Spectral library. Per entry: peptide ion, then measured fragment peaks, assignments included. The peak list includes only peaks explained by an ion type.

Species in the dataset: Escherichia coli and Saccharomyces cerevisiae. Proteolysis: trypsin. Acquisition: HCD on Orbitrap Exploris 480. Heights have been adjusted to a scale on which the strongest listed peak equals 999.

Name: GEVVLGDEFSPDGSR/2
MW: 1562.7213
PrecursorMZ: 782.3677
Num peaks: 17
120.081 211 immonium F
187.072 284 b2
258.146 118 a3
286.140 889 b3
319.174 328 y3
332.161 78 int FSP
357.215 89 a4
385.209 267 b4
531.252 226 y5
618.283 173 y6
748.326 99 y7-NH3
765.361 272 y7
894.401 220 y8
1009.430 108 y9
1066.441 999 y10
1179.528 642 y11
1278.613 186 y12
Confidence: 99%

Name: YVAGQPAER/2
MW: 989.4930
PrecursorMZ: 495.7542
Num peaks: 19
129.066 21 int AG
136.076 735 immonium Y
143.118 12 int VA-CO
171.112 16 int VA
175.119 89 y1
186.087 16 int GQ
235.144 763 a2
257.124 33 int AGQ
263.139 191 b2
298.140 20 int PAE
334.176 15 b3
455.224 87 y4-NH3
472.251 231 y4
583.279 13 y5-NH3
600.305 27 y5
657.331 209 y6
711.342 25 y7-NH3
728.368 999 y7
827.436 83 y8
Confidence: 99%